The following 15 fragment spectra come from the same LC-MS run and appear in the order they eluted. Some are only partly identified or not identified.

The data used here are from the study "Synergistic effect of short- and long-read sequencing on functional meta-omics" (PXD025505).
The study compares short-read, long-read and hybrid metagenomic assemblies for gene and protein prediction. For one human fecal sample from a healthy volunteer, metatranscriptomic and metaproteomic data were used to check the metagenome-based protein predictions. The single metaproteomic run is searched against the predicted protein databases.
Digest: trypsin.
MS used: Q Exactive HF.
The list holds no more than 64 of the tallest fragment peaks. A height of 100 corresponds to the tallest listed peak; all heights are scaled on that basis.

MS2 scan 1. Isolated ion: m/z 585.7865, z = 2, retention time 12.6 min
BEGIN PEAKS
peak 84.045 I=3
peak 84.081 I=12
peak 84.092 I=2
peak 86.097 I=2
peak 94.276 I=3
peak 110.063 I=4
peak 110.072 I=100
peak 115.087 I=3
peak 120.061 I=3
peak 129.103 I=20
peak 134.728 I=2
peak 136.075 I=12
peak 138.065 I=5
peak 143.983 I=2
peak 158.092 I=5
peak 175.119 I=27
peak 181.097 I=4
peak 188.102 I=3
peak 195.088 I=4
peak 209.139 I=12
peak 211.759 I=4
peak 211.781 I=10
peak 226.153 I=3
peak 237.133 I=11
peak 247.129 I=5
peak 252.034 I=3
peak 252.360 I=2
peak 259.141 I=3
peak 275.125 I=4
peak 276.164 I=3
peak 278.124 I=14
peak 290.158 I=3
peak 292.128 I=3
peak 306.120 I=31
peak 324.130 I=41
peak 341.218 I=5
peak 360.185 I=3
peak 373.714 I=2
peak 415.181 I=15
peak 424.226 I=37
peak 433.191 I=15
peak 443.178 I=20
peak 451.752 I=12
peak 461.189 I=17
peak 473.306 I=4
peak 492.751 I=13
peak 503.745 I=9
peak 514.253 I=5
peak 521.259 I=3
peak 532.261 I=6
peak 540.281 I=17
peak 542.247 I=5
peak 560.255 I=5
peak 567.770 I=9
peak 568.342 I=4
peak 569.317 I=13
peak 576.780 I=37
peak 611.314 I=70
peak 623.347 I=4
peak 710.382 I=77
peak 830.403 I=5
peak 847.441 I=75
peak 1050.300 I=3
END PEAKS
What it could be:
1. EGHHVAYTTR, confident
Calculated mass: 1169.5578 Da
Precursor error: +0.6 ppm
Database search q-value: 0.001
Labelled peaks:
imm. E-H2O: 84.045
imm. H: 110.072
imm. Y: 136.075
y1-NH3: 158.092
y1: 175.119
int. GH: 195.088
int. HV-CO: 209.139
int. HV: 237.133
int. HH-CO: 247.129
y2-NH3: 259.141
int. HH: 275.125
y2: 276.164
b3-H2O: 306.120
b3: 324.130
y3-NH3: 360.185
y7++: 424.226
a4: 433.191
b4-H2O: 443.178
b4: 461.189
y8++: 492.751
y9++: 521.259
a5: 532.261
y4: 540.281
b5-H2O: 542.247
b5: 560.255
prec-H2O++: 576.780
y5: 611.314
y6: 710.382
y7-NH3: 830.403
y7: 847.441

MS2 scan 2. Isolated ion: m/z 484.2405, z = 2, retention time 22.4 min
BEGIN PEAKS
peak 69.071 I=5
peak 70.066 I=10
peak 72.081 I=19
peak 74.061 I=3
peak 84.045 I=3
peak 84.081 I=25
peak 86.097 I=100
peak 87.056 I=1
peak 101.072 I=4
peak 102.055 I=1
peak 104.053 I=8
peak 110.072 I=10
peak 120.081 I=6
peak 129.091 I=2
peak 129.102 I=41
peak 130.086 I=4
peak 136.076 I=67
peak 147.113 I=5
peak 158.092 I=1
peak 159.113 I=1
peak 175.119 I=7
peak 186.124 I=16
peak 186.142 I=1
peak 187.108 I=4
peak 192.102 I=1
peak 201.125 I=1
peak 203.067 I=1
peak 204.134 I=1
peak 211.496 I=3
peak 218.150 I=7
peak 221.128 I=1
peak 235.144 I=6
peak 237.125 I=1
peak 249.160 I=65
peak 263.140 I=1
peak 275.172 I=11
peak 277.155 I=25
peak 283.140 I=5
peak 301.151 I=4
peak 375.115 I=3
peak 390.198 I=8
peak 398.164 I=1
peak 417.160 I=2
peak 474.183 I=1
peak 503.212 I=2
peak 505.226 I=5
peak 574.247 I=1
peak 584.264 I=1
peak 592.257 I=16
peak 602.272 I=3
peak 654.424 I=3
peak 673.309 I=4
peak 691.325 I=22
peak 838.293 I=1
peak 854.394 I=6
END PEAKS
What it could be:
1. IYVSDDGKA, confident
Calculated mass: 966.4658 Da
Precursor error: +0.6 ppm
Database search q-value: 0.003
Labelled peaks:
imm. V: 72.081
imm. K-NH3: 84.081
imm. L/I: 86.097
imm. Y: 136.076
int. VS-CO: 159.113
int. GK: 186.124
int. VS: 187.108
y2-NH3: 201.125
int. SD: 203.067
y2: 218.150
int. YV-CO: 235.144
a2: 249.160
int. YV: 263.140
y3: 275.172
b2: 277.155
int. DGK: 301.151
int. SDDG: 375.115
y4: 390.198
int. VSDD: 417.160
y5: 505.226
y6-H2O: 574.247
y6: 592.257
y7-H2O: 673.309
y7: 691.325
y8: 854.394

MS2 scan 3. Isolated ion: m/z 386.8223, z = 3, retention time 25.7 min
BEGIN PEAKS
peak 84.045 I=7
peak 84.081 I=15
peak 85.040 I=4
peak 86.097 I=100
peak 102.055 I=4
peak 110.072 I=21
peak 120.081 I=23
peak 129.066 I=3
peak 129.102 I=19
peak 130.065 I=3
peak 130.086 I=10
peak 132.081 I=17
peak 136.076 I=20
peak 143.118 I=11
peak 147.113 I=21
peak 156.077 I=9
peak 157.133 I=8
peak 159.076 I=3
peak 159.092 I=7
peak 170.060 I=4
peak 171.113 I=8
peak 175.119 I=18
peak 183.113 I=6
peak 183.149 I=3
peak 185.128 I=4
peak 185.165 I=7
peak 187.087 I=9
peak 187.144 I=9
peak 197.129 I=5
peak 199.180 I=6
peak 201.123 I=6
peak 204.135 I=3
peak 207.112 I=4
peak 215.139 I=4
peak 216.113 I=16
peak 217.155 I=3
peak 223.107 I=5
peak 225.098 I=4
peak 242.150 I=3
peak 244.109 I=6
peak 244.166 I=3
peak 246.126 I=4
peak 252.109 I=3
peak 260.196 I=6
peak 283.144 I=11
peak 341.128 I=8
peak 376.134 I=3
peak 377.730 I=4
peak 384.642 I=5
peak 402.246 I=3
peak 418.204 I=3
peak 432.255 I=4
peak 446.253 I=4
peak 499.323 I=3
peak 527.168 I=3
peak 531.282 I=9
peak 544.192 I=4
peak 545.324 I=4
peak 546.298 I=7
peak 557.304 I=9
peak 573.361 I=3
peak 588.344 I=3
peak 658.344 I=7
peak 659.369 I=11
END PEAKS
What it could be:
1. GWFSHNC(cam)NH, leaning
Labelled peaks:
imm. H: 110.072
imm. F: 120.081
y1: 156.077
imm. W: 159.092
a2: 216.113
b2: 244.109
y2-H2O: 252.109
y5++: 341.128
y6-NH3++: 376.134
y6++: 384.642
y4-NH3: 527.168
y4: 544.192

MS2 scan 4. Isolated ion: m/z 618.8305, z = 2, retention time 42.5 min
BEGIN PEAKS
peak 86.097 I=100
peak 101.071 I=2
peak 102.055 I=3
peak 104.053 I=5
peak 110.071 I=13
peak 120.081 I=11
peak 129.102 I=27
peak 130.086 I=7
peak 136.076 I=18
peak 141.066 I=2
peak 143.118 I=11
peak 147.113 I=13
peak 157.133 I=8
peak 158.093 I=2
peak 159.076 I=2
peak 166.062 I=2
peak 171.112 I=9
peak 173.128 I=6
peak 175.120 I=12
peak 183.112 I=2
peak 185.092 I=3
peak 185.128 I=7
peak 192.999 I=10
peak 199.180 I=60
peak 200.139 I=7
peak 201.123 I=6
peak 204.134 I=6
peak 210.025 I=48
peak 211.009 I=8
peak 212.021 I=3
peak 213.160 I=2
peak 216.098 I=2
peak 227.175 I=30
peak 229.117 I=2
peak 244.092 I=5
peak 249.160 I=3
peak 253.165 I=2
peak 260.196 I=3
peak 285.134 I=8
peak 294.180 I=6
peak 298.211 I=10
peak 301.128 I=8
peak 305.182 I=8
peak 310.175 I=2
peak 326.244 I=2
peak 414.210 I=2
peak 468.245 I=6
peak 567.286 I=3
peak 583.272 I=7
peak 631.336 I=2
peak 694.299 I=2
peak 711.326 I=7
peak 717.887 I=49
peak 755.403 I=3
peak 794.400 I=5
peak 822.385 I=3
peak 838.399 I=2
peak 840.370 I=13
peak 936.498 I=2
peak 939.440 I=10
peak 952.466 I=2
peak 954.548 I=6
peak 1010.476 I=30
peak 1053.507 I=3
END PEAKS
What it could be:
1. LIAVEQDYTGK, confident
Calculated mass: 1235.6398 Da
Precursor error: +5.4 ppm
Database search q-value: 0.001
Labelled peaks:
imm. L/I: 86.097
imm. Q: 101.071
imm. E: 102.055
y1-H2O: 129.102
y1-NH3: 130.086
imm. Y: 136.076
int. TG-H2O: 141.066
int. AV-CO: 143.118
y1: 147.113
int. IA-CO: 157.133
int. TG: 159.076
int. AV: 171.112
int. IA: 185.128
a2: 199.180
int. VE-CO: 201.123
y2: 204.134
int. QD-CO: 216.098
b2: 227.175
int. VE: 229.117
int. QD: 244.092
b3: 298.211
y3: 305.182
y4: 468.245
y5: 583.272
y6-NH3: 694.299
y6: 711.326
y7: 840.370
y8: 939.440
y9: 1010.476

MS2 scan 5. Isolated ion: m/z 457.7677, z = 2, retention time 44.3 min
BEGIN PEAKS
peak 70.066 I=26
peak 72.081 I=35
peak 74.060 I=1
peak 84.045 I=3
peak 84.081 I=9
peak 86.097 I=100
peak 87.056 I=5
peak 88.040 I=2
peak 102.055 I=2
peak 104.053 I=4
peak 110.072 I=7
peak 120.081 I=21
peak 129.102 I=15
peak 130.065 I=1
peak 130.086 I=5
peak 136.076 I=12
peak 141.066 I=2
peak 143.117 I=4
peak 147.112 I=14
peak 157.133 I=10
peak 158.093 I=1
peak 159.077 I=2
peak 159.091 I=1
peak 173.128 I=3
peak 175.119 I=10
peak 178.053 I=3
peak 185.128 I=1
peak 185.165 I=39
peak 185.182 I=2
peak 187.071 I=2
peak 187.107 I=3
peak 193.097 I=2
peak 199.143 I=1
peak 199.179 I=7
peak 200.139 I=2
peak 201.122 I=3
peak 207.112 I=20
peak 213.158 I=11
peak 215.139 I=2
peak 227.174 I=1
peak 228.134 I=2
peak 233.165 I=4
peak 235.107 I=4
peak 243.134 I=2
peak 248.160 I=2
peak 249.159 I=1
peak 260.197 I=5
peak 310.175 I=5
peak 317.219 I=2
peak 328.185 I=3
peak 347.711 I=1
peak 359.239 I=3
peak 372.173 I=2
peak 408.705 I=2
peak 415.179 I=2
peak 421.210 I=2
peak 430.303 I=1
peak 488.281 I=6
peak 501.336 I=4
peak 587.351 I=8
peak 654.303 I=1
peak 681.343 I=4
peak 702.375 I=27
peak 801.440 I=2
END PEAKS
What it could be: none found

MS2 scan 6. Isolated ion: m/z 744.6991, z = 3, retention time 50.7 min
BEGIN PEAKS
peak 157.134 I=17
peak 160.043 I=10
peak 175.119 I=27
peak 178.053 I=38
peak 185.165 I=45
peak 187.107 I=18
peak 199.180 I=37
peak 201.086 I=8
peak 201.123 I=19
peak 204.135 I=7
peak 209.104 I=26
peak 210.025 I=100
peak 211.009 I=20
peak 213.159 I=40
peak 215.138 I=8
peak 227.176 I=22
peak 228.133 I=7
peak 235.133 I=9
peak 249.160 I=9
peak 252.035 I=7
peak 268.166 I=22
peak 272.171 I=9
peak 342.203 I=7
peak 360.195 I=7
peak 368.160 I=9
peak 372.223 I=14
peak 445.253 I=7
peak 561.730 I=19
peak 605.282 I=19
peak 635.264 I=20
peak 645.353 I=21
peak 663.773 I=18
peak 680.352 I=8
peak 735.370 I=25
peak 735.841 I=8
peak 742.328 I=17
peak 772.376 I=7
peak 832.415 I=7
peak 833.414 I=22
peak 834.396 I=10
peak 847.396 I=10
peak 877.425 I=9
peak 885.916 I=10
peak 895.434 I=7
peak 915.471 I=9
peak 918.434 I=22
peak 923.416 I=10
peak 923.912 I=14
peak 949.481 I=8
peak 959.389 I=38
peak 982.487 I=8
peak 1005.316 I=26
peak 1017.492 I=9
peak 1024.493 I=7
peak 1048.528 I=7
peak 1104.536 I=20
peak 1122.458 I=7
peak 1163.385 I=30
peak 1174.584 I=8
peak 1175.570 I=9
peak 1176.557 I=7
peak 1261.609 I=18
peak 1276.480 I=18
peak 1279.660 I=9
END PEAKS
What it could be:
1. GSLKPDASHTC(cam)AIDVDFNVGK at M+1, doubtful
Labelled peaks:
y2-NH3: 187.107
y2: 204.135
b16++: 834.396
y17++: 923.416
y17++ 13C: 923.912

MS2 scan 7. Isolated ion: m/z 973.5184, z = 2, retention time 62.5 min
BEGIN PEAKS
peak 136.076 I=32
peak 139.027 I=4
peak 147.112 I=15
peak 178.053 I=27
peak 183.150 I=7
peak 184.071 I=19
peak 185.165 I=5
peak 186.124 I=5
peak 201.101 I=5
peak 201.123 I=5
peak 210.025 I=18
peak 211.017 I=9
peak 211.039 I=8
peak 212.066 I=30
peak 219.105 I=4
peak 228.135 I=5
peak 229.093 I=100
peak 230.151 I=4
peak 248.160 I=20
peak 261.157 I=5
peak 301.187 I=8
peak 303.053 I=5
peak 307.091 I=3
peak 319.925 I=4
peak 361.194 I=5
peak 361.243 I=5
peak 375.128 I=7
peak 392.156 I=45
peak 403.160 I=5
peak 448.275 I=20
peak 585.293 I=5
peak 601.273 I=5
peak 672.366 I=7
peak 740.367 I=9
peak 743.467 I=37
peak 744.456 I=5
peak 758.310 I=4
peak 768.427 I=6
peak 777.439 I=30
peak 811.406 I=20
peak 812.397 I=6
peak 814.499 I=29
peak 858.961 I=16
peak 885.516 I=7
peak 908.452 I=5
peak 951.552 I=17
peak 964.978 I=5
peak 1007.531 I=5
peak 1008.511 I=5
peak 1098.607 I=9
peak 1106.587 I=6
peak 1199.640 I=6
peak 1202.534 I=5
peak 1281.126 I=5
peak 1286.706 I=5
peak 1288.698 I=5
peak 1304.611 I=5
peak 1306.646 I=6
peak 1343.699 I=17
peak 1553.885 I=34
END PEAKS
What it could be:
1. NNYPIGSTFHAPVVSLTK at M+1, confident
Calculated mass: 1944.0105 Da
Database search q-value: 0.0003
Labelled peaks:
imm. Y: 136.076
y1: 147.112
a2: 201.101
int. SL: 201.123
b2-NH3: 212.066
b2: 229.093
y2-H2O: 230.151
y2: 248.160
y3: 361.243
b3-NH3: 375.128
b3: 392.156
y4: 448.275
y13++: 672.366
b14-H2O++: 740.367
y7: 743.467
y15-H2O++: 768.427
y15++: 777.439
y8: 814.499
y16++: 858.961
y9: 951.552
y12: 1286.706
y15: 1553.885

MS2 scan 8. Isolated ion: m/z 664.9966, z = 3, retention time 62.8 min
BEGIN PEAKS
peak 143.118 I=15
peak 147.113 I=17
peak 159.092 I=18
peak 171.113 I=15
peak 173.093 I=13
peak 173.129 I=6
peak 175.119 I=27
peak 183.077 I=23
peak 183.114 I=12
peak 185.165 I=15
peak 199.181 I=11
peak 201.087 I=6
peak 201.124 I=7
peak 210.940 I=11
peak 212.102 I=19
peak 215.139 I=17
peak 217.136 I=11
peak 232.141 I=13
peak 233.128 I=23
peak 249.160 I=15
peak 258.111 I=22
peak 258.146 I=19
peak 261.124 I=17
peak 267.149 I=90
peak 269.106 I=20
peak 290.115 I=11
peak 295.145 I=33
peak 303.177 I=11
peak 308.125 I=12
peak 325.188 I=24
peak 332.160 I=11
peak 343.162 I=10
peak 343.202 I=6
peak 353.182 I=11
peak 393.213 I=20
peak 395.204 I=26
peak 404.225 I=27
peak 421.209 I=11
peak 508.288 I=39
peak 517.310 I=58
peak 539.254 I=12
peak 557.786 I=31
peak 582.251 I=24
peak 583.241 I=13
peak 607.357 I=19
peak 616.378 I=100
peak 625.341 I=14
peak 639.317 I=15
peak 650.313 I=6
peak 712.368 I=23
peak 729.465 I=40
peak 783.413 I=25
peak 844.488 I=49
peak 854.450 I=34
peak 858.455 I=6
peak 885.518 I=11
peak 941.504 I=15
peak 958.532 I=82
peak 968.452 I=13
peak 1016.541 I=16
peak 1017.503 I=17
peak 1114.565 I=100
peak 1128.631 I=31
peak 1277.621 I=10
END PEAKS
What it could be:
1. FFYSGLYPYAASGHQGVK at M+1, confident
Calculated mass: 1990.9577 Da
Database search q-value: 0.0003
Labelled peaks:
y1: 147.113
int. SGL: 258.146
a2: 267.149
int. YSG-H2O: 290.115
b2: 295.145
int. YSG: 308.125
int. PYA: 332.160
int. YSGL: 421.209
y11++: 557.786
y6: 625.341
y12++: 639.317
y7: 712.368
y8: 783.413
y9: 854.450
y10: 1017.503
y11: 1114.565
y12: 1277.621

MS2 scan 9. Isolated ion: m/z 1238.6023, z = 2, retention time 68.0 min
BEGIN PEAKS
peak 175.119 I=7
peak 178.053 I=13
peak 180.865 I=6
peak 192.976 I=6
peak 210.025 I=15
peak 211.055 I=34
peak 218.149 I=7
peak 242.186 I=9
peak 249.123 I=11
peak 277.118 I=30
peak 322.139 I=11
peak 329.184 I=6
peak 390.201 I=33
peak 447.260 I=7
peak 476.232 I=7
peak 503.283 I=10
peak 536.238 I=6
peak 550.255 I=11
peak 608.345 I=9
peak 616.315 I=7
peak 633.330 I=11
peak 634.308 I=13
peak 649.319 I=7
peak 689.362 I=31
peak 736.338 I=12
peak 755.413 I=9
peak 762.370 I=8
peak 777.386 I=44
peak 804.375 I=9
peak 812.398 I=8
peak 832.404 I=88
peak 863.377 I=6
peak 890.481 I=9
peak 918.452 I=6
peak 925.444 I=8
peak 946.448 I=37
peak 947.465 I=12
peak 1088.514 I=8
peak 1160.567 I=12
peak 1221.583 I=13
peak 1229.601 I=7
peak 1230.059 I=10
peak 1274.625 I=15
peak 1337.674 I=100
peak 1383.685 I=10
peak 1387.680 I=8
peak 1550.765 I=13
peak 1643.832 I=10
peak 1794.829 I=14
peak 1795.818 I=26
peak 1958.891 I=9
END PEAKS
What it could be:
1. EFIKDEYYLNTLNPTGTEEAK at M+1, confident
Calculated mass: 2474.1853 Da
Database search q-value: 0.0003
Labelled peaks:
y2: 218.149
int. IK: 242.186
a2: 249.123
b2: 277.118
y3-H2O: 329.184
b3: 390.201
y4: 476.232
int. KDEY: 536.238
b5: 633.330
y6: 634.308
b10-H2O++: 649.319
b6: 762.370
y8: 832.404
b7: 925.444
y9: 946.448
b8: 1088.514
y11: 1160.567
prec-NH3++: 1229.601
y12: 1274.625
y13: 1387.680
y14: 1550.765

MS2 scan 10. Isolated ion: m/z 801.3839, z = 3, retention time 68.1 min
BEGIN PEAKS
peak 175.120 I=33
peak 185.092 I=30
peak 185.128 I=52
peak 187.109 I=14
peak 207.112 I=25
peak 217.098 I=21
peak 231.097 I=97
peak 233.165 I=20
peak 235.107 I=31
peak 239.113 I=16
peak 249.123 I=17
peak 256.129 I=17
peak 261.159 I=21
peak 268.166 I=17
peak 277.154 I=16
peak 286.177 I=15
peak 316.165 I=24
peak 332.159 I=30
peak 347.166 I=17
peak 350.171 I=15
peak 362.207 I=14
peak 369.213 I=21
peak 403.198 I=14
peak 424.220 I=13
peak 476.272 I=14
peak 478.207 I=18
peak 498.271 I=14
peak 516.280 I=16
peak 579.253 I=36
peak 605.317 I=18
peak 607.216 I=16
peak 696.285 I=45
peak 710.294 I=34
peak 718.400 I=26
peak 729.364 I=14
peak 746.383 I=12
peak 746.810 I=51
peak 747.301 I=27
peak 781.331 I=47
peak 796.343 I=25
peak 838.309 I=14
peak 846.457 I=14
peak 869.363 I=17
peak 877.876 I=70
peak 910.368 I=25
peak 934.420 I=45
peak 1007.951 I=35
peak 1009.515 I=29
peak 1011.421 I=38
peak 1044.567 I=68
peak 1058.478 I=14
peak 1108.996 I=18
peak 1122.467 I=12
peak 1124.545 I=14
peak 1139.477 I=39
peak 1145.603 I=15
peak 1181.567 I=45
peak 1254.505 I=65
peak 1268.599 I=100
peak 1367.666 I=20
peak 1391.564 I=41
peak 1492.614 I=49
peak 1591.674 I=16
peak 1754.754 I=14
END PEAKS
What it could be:
1. LATTFIYVTHDQTEAMTMGDR at M+1, confident
Calculated mass: 2400.1090 Da
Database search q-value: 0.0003
Labelled peaks:
y1: 175.120
b2: 185.128
y4-NH3++: 231.097
int. FI-CO: 233.165
int. TH: 239.113
int. TF: 249.123
int. FI: 261.159
b3-H2O: 268.166
int. IY: 277.154
b3: 286.177
int. TTF-H2O: 332.159
y3: 347.166
int. TTF: 350.171
int. TFI: 362.207
b4-H2O: 369.213
int. FIY: 424.220
y4: 478.207
b5-H2O: 516.280
y5: 579.253
y12++: 696.285
y6: 710.294
b13++: 746.383
y13++: 746.810
y7: 781.331
y14++: 796.343
y15-NH3++: 869.363
y15++: 877.876
y8: 910.368
y16++: 934.420
y17++: 1007.951
y9: 1011.421
y18++: 1058.478
y19++: 1108.996
y10: 1139.477
y11: 1254.505
y12: 1391.564
y13: 1492.614
y14: 1591.674
y15: 1754.754

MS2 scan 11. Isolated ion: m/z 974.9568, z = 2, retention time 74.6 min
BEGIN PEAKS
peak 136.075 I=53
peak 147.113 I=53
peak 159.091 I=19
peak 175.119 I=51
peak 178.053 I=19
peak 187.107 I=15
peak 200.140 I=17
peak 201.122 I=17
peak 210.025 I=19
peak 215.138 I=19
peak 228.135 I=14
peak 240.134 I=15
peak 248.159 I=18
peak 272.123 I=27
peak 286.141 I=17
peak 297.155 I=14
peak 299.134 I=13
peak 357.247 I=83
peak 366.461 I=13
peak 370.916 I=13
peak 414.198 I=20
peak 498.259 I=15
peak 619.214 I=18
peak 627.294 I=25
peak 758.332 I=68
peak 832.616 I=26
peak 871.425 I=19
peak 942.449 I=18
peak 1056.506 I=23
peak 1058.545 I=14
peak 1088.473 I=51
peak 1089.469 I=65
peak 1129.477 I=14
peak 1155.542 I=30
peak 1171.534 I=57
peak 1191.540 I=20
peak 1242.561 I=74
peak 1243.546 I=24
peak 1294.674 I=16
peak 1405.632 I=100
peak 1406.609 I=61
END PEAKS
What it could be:
1. ASVGDIYADNAIMSEYTK at M+1, confident
Calculated mass: 1946.8932 Da
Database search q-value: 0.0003
Labelled peaks:
imm. Y: 136.075
y1: 147.113
int. SV: 187.107
b3-H2O: 240.134
y2: 248.159
int. VGD: 272.123
int. GDI: 286.141
b4-H2O: 297.155
int. DNAI: 414.198
y5: 627.294
y6: 758.332
y7: 871.425
y8: 942.449
y9: 1056.506
y10: 1171.534
y11: 1242.561
y12: 1405.632

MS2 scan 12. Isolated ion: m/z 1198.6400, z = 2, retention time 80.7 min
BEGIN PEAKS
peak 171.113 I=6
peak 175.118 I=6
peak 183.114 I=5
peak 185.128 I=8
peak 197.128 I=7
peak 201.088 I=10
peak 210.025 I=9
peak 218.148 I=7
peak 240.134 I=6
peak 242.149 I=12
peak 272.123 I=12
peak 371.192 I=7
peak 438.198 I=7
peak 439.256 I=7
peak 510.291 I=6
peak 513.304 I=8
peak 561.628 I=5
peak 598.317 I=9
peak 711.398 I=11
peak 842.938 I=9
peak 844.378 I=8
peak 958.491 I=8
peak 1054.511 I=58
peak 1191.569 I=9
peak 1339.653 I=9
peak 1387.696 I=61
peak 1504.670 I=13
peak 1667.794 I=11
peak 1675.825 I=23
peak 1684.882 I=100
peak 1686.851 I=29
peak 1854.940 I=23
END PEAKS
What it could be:
1. GIAEAVGLPSIPVHPIGYYDAQK at M+1, fairly confident
Calculated mass: 2394.2583 Da
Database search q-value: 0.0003
Labelled peaks:
b2: 171.113
int. IA: 185.128
int. PV: 197.128
int. AE: 201.088
b3: 242.149
int. AEA: 272.123
b4: 371.192
b7: 598.317
b8: 711.398
y15++: 842.938
y7: 844.378
y9: 1054.511
y10: 1191.569
y12: 1387.696
y15: 1684.882
y17: 1854.940

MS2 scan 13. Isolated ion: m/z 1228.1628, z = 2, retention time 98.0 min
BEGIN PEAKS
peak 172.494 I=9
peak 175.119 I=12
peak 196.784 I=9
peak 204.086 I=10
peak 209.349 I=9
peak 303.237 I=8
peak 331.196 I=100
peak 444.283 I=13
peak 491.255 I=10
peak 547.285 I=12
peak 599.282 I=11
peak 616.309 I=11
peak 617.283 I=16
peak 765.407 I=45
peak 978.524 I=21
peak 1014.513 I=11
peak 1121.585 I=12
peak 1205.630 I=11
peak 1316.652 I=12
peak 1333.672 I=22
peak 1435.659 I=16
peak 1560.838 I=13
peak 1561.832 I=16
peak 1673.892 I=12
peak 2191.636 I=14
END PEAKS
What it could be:
1. FLTNASFLNIQNINVGYTLPSK at M+1, fairly confident
Calculated mass: 2453.2955 Da
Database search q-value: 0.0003
Labelled peaks:
y3: 331.196
y4: 444.283
b5: 547.285
b6-H2O: 616.309
b6-NH3: 617.283
y7: 765.407
y9: 978.524
b10: 1121.585
y11: 1205.630
y14: 1560.838
y14 13C: 1561.832
y15: 1673.892

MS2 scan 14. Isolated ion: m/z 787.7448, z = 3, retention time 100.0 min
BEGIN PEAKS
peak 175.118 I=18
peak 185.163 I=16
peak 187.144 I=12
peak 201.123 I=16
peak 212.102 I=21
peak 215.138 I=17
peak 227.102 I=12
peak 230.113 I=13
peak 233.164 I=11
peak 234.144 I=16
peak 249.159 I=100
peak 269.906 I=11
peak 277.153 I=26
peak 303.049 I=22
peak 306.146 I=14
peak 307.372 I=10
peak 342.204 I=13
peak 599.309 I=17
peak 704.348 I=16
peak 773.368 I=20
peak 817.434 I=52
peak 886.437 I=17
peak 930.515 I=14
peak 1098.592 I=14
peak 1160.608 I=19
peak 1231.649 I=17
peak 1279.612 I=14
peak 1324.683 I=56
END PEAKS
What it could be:
1. YLTGFEVLNPELVIC(pam)HLDSK, tentative
Labelled peaks:
int. LT-CO: 187.144
int. NP: 212.102
int. LT: 215.138
int. PE: 227.102
y2: 234.144
a2: 249.159
b2: 277.153
y5: 599.309
y14-NH3++: 817.434
y7: 886.437
y9: 1098.592
y11: 1324.683

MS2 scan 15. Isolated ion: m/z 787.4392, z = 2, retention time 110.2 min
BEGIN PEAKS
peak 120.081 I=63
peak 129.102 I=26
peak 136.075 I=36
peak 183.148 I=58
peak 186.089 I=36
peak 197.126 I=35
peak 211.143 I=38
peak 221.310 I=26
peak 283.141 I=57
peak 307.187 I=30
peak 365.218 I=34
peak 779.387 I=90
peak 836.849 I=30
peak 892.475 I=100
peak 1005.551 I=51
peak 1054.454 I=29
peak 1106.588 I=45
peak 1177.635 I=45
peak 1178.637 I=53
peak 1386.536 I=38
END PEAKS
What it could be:
1. ANPIATILSAAMMLR at M+1, confident
Calculated mass: 1571.8528 Da
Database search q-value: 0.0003
Labelled peaks:
int. PI-CO: 183.148
b2: 186.089
int. PI: 211.143
b3: 283.141
y7: 779.387
y8: 892.475
y9: 1005.551
y10: 1106.588
y11: 1177.635
y11 13C: 1178.637